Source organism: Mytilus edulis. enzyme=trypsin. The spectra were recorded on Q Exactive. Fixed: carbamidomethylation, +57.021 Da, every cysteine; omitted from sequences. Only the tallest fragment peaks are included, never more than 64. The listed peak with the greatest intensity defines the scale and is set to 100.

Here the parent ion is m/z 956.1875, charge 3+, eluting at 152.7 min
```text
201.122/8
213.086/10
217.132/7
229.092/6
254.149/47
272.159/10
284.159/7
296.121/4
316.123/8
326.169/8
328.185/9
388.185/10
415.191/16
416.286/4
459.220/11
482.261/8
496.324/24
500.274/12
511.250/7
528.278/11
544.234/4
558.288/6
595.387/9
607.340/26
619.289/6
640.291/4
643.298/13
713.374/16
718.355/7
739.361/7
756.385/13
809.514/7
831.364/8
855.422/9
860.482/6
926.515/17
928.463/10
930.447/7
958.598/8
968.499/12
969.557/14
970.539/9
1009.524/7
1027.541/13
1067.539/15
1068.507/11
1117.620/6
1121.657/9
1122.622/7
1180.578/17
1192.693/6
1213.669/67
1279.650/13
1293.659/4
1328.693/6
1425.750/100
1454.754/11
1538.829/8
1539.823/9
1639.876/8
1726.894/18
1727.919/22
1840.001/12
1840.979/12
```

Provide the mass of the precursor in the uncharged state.
Neutral mass: 2865.541 Da; formula: (m/z − 1.00728) × 3.

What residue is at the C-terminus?
Lysine, i.e. K.

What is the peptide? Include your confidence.
ATVLDLSNNVISTLPDPFCTLVHLVK
Probability: 99%

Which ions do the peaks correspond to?
201.122  internal TV
213.086  internal PD
229.092  internal NN
254.149  b(3)-H2O
272.159  b(3)
316.123  internal SNN
326.169  internal LPD
328.185  internal VLD
415.191  internal SNNV
482.261  b(5)-H2O
496.324  y(4)
500.274  b(5)
595.387  y(5)
607.340  y(10)++
619.289  internal PFCTL
713.374  y(12)++
718.355  internal PFCTLV
809.514  y(7)
928.463  b(9)
969.557  y(8)
1009.524  b(10)-H2O
1027.541  b(10)
1122.622  b(11)-H2O
1213.669  y(10)
1328.693  b(13)
1425.750  y(12)
1538.829  b(15)
1539.823  b(15) iso1
1639.876  y(14)
1726.894  y(15)
1840.001  y(16)